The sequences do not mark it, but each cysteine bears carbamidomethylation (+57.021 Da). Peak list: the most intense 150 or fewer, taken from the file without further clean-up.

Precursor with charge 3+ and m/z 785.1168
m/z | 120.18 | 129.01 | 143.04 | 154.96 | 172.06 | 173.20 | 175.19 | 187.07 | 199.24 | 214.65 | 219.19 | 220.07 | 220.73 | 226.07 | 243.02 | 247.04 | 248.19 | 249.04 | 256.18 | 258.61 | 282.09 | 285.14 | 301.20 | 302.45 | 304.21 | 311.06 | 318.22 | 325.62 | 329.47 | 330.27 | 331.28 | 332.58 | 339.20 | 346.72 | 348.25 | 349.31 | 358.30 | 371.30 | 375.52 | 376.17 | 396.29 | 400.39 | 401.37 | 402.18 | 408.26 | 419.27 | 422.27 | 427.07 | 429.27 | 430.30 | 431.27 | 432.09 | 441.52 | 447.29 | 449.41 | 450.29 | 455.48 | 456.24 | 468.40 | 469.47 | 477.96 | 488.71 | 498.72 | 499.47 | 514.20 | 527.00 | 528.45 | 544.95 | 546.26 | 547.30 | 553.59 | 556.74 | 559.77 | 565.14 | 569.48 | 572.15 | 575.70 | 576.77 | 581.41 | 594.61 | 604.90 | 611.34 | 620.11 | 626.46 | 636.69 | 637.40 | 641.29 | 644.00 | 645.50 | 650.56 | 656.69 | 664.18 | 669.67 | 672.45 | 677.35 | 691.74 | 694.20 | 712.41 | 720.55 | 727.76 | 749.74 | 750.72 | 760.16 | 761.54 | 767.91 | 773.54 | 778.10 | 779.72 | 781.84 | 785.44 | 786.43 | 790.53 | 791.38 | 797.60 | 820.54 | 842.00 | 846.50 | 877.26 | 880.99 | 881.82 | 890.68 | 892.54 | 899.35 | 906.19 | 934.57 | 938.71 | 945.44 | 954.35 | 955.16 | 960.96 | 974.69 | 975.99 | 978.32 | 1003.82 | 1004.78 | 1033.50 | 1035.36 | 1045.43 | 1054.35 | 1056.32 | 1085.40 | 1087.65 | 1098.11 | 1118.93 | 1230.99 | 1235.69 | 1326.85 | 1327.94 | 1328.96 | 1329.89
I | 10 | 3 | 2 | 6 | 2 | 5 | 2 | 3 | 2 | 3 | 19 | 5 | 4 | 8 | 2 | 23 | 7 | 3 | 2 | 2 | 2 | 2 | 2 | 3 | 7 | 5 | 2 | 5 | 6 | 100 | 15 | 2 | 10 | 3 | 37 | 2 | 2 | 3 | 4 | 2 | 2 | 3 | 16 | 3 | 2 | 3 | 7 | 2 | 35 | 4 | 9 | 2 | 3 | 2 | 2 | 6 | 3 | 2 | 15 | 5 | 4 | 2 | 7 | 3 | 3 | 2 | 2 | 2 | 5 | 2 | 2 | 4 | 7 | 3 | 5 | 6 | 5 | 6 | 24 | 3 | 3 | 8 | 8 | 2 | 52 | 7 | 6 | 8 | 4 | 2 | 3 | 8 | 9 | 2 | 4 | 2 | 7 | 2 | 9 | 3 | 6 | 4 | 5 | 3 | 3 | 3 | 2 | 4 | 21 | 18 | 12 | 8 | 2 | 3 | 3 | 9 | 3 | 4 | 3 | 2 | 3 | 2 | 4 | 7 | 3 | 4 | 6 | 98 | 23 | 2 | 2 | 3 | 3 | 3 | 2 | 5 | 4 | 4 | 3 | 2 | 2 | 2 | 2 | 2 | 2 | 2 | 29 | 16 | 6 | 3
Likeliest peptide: VFTVPGALEIPAAIAILMDAGRK (probable, 90%)
Modifications: none
Precursor mass error: +2.0 ppm
Share of listed intensity explained: 47%
Bond coverage: 11 of 22
Protein: 6,7-dimethyl-8-ribityllumazine synthase (ribH, A9VYV8)
Protein's organism: Methylorubrum extorquens
Precursor neutral mass: 2352.329 Da
Order not fixed by the main ion series: V1-F2, P5-E9, P11-A13, A15-I16, A20-K23
Identified fragments: Imm-F (120.18); a2 (219.19); b2 (247.04); b3-H2O (330.27); y6²⁺ (339.20); b3 (348.25); b4-H2O (429.27); b4-H2O+i (430.30); y4 (431.27); y4+i (432.09); y5 (546.26); y19³⁺ (636.69); y13²⁺ (664.18); y20³⁺ (669.67); y6 (677.35); y14²⁺ (720.55); y7 (790.53); y7+i (791.38); y19²⁺ (954.35); y9 (974.69); y10 (1087.65); y13 (1326.85); y13+i (1327.94)

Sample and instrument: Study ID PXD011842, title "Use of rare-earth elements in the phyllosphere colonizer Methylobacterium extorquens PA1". Taxonomy: Methylorubrum extorquens PA1. Enzymatic digestion was performed using trypsin. For these measurements the instrument was Orbitrap Fusion and fragmentation was done by HCD. Fragments were measured at unit resolution, so match them within 0.5 m/z.